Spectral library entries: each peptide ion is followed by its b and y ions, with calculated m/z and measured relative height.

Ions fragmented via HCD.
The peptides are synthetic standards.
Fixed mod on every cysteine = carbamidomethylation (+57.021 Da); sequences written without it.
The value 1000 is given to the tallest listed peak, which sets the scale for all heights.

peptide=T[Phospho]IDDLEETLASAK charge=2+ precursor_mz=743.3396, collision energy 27
147.113 180 (y1)
218.150 90 (y2)
295.105 90 (b2)
305.182 300 (y3)
376.219 220 (y4)
590.351 280 (y6)
719.393 550 (y7)
848.436 990 (y8)
961.520 300 (y9)
1076.547 450 (y10)
1191.574 1000 (y11)
1304.658 280 (y12)

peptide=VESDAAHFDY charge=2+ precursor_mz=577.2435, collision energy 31
182.081 100 (y1)
229.118 820 (b2)
297.108 40 (y2)
316.150 50 (b3)
444.177 30 (y3)
581.235 280 (y4)
652.273 110 (y5)
710.310 30 (b7)
723.310 140 (y6)
838.337 130 (y7)
925.369 1000 (y8)
972.406 60 (b9)
1054.411 260 (y9)

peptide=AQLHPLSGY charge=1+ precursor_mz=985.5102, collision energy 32
182.081 40 (y1)
200.103 260 (b2)
239.103 20 (y2)
313.187 170 (b3)
326.135 110 (y3)
439.219 30 (y4)
450.246 1000 (b4)
536.271 570 (y5)
547.299 100 (b5)
660.383 140 (b6)
673.330 160 (y6)
747.415 100 (b7)
786.414 70 (y7)
804.436 50 (b8)

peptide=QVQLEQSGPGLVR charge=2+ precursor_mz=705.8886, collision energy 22
175.119 240 (y1)
228.134 450 (b2)
274.187 290 (y2)
356.193 340 (b3)
387.271 50 (y3)
407.233 30 (y8++)
469.277 180 (b4)
528.296 70 (y10++)
541.346 420 (y5)
592.325 620 (y11++)
598.367 650 (y6)
641.859 70 (y12++)
685.399 800 (y7)
726.378 140 (b6)
813.458 1000 (y8)
870.432 80 (b8)
942.500 940 (y9)
1024.506 20 (b10)
1055.584 660 (y10)
1137.590 70 (b11)
1183.643 770 (y11)
1236.658 90 (b12)